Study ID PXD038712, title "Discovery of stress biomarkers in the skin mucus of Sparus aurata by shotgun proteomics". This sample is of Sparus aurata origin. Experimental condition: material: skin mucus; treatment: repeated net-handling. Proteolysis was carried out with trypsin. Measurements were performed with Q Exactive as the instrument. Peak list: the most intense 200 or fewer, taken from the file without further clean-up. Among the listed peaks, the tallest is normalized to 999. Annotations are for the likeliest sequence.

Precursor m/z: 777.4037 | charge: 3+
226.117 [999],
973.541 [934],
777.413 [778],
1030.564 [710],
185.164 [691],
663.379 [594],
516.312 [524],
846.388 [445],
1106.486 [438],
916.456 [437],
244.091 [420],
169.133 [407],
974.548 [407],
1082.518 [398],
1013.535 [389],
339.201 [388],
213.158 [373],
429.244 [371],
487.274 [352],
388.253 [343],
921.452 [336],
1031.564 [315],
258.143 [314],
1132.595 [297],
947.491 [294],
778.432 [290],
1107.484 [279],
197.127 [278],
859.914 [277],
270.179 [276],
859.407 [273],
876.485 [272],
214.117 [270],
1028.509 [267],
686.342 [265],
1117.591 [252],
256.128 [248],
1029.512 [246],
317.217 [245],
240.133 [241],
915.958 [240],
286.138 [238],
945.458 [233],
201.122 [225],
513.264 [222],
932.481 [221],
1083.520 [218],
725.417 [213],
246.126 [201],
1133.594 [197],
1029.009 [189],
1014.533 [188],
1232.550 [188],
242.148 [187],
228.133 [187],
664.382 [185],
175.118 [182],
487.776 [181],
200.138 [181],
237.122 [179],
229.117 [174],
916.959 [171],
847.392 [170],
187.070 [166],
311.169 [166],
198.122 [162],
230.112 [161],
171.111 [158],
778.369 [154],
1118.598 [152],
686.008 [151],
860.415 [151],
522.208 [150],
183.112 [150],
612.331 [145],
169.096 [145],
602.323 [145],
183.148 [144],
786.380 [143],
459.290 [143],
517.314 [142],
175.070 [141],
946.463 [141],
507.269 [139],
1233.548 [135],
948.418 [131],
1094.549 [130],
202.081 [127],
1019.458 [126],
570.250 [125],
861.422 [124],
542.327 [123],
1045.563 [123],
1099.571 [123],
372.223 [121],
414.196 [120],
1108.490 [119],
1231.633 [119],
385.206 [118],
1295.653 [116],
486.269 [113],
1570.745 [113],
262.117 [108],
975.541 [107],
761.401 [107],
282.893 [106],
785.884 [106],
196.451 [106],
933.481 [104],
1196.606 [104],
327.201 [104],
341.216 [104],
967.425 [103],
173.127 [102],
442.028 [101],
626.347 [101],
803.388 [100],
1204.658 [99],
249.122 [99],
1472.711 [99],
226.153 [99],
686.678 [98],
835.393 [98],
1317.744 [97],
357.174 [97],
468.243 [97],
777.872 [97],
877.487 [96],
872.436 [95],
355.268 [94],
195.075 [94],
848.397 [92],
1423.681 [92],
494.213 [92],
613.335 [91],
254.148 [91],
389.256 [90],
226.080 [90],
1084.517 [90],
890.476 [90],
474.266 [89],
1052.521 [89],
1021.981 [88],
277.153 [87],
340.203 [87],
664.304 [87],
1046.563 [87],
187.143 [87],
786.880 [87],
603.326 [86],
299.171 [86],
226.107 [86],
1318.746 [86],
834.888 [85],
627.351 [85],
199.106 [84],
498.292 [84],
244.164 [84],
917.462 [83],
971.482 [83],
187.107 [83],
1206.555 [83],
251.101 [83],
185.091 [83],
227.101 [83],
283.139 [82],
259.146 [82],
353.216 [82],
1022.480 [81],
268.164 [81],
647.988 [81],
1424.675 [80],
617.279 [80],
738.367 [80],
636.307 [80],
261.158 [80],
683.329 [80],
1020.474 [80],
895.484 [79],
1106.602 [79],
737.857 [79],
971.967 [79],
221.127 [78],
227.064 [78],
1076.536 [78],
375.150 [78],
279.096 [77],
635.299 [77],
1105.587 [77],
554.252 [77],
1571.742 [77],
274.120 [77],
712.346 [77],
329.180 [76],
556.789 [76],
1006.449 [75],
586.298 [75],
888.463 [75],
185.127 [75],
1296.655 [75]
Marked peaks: 185.164 is a2 | 213.158 is b2 | 242.148 is internal AGL | 254.148 is internal GPV | 270.179 is b3 | 286.138 is internal GLD | 311.169 is internal PVN | 317.217 is y3 | 357.174 is internal LDQ | 375.150 is internal STGE | 385.206 is internal VGLD | 388.253 is y4 | 389.256 is y4 13C | 414.196 is internal GLDQ | 459.290 is y5 | 487.274 is y10^2 | 487.776 is y10^2 13C | 498.292 is b5 | 507.269 is y11-NH3^2 | 516.312 is y6 | 517.314 is y6 13C | 586.298 is internal PVNFGA | 626.347 is b6 | 627.351 is b6 13C | 663.379 is y7 | 664.382 is y7 13C | 725.417 is b7 | 803.388 is y17^2 | 876.485 is y9 | 877.487 is y9 13C | 895.484 is b9-H2O | 973.541 is y10 | 974.548 is y10 13C | 1013.535 is y11-NH3 | 1014.533 is y11-NH3 13C | 1030.564 is y11 | 1031.564 is y11 13C | 1117.591 is y12 | 1118.598 is y12 13C | 1231.633 is y13
Ranked matches: {"IVGLDQVSTGENSGPVNFGAAGLK": "99%"}
Modifications: none
Theoretical neutral mass: 2329.1914 Da
Error: -0.9 ppm
Backbone bonds with an ion: 15 of 23
Source protein: Myosin-10-like (myh14, A0A671X9Y8)
Protein positions: 681-704
Species: Sparus aurata
Observed mass: 2329.189 Da
Stretches of unproven order: I1-V2, L4-D5, S8-E11, V16-N17, G22-K24